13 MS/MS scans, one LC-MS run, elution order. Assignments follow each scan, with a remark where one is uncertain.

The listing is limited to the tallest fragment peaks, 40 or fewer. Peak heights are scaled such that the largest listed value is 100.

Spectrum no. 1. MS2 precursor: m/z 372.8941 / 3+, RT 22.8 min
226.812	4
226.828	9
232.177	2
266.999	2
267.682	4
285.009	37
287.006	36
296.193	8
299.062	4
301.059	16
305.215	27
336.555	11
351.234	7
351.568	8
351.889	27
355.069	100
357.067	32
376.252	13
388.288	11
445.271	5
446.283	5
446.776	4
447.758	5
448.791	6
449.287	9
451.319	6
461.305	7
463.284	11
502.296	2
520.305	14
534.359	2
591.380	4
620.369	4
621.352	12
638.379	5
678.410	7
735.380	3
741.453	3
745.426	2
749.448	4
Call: unassigned

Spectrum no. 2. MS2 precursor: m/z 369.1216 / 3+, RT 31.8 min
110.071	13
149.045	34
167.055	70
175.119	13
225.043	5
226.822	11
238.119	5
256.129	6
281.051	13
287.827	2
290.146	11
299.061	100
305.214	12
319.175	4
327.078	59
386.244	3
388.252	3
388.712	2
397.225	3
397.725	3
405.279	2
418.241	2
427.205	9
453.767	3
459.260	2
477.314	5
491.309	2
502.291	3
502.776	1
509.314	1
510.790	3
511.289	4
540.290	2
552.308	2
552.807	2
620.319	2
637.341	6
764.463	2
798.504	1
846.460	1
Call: no peptide assigned

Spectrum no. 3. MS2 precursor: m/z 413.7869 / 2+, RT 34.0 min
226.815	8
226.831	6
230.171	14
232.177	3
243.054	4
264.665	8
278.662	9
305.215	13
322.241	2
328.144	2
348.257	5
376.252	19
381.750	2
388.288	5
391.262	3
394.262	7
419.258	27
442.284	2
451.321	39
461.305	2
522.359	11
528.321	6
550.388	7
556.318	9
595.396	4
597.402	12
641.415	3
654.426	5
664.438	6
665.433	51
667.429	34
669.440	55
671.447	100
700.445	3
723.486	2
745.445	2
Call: unassigned

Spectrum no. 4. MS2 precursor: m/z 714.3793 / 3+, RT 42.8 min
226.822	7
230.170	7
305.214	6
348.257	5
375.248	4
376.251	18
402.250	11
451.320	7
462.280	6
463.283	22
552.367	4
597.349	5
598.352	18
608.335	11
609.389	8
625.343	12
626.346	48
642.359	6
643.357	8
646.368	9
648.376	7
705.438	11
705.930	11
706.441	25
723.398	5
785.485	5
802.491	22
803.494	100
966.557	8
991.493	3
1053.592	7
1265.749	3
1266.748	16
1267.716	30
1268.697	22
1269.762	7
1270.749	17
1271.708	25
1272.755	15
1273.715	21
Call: unknown
Seems to contain ions of: [+304.2071]-ASYPPGTK[+304.2071] (2+), giving y1 451.32, b2 463.28, y2 552.37, y3 609.39, b3 626.35, y4 706.44, b4 723.40, y5 803.49, y6 966.56, y7 1053.59

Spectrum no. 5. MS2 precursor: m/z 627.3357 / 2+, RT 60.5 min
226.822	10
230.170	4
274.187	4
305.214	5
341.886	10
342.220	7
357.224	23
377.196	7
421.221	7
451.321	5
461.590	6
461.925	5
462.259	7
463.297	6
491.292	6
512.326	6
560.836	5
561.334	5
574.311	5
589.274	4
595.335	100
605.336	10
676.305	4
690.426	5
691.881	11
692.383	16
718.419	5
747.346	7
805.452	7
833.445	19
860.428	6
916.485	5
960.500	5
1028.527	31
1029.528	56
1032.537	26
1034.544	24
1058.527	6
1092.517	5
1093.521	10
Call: [+304.2071]-WNIDM[+15.9949]VR (confidence 0.90)
Formula: C49[13C]7H89N13[15N]2O15S
Error: +0.8 ppm
Peak assignments:
274.19	y2
305.21	cleaved tag
357.22	y3-CH4SO
421.22	y3
463.30	a1
491.29	b1
595.34	precursor-CH4SO^2
605.34	b2
690.43	a3
718.42	b3
805.45	a4
833.45	b4
916.49	b5-CH4SO

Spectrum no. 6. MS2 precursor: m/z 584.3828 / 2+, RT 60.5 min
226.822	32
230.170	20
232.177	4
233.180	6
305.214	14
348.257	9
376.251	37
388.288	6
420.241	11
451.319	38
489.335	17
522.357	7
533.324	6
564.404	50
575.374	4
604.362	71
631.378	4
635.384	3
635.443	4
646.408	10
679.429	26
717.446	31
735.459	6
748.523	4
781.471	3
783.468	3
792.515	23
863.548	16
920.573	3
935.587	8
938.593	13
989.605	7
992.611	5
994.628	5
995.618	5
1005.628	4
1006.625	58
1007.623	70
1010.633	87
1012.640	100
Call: no confident match

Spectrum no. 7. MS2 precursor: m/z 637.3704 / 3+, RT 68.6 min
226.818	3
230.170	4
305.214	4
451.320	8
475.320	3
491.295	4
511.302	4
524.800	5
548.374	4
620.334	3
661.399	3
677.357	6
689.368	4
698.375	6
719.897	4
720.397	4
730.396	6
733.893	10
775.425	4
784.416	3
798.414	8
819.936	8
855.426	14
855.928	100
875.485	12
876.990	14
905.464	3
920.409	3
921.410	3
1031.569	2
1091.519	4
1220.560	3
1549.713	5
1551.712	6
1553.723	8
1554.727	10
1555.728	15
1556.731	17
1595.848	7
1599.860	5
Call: [+304.2071]-GIWLDRGELDK[+304.2071] (confidence 0.90)
Formula: C74[13C]14H142N18[15N]4O24
Error: -1.3 ppm
Peak assignments:
305.21	cleaved tag
451.32	y1
475.32	b2
511.30	y6^2
661.40	b3
730.40	b10^2

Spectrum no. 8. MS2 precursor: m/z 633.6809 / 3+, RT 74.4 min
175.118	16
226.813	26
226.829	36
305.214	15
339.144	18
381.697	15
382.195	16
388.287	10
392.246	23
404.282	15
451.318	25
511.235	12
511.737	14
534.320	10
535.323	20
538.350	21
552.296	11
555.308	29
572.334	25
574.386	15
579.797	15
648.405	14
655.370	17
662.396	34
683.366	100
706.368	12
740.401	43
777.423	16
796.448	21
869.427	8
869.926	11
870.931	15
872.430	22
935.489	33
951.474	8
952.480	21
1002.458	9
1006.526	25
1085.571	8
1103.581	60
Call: unknown

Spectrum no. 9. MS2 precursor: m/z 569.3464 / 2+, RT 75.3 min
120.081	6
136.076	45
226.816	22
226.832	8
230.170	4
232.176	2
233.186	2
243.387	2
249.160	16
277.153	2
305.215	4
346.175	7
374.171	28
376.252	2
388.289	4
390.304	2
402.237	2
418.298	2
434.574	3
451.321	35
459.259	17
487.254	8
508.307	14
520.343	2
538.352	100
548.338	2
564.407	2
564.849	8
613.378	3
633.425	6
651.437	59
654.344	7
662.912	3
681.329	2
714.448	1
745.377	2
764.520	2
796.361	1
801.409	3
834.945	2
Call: [+42.0106]-MSIISLK[+304.2071] (confidence 0.55)
Peak assignments:
305.22	cleaved tag
346.18	a3
374.17	b3
451.32	y1
487.25	b4
564.41	y2
633.43	y3-H2O
651.44	y3
764.52	y4

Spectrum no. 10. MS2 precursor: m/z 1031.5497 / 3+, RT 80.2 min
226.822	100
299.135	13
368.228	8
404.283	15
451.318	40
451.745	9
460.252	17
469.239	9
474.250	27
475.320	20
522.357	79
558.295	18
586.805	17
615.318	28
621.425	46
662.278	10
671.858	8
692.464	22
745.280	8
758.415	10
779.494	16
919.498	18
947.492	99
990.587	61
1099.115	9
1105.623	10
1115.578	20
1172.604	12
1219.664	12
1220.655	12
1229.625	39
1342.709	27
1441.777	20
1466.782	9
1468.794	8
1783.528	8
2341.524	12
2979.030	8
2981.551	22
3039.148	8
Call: unknown

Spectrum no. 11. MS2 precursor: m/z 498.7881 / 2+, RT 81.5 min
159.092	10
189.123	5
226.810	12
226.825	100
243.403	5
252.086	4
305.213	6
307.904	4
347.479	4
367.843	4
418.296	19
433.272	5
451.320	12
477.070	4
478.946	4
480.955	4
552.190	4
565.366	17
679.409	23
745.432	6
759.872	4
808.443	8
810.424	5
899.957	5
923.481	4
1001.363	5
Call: unknown

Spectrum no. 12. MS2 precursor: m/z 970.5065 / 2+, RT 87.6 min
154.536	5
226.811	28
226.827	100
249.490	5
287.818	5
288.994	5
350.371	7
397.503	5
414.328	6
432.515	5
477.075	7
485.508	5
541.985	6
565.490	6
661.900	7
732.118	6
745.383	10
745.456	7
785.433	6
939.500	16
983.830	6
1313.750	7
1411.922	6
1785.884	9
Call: no confident match

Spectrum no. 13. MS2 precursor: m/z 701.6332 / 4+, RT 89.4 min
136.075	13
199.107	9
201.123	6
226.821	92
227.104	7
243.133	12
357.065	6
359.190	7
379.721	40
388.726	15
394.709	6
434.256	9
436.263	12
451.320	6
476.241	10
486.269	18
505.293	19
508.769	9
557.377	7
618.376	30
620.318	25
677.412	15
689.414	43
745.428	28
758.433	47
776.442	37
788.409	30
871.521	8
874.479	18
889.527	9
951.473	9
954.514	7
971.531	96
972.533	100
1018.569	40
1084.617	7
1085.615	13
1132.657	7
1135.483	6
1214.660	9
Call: [+304.2071]-DAEPAYVAALQQLLDSHPEK[+304.2071] (confidence 0.90)
Formula: C113[13C]14H201N27[15N]4O39
Error: -0.4 ppm
Peak assignments:
136.08	Y immonium
451.32	y1
508.77	y6^2
620.32	b3
677.41	y3
788.41	b5
951.47	b6
Probable second peptide in the scan: [+304.2071]-EALASLELPEGMGLIVR (3+), giving b2 505.29, y5 557.38, b3 618.38, b4 689.41, b5 776.44, y8 874.48, b6 889.53, y9 971.53, b7 1018.57, y10 1084.62

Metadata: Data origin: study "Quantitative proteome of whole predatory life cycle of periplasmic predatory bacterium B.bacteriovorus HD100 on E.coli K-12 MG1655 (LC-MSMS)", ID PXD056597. In terms of species, the sample is from Bdellovibrio bacteriovorus HD100. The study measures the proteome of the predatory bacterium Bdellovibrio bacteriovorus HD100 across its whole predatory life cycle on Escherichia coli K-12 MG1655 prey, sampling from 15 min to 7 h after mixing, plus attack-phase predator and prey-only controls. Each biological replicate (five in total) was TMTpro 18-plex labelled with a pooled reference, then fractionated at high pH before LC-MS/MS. Experimental condition: strain: HD100 and K-12 MG1655; material: cell pellet; genotype: wild type; medium: Ca/HEPES buffer. The peptides come from proteins digested with trypsin. The instrument was Orbitrap Fusion Lumos.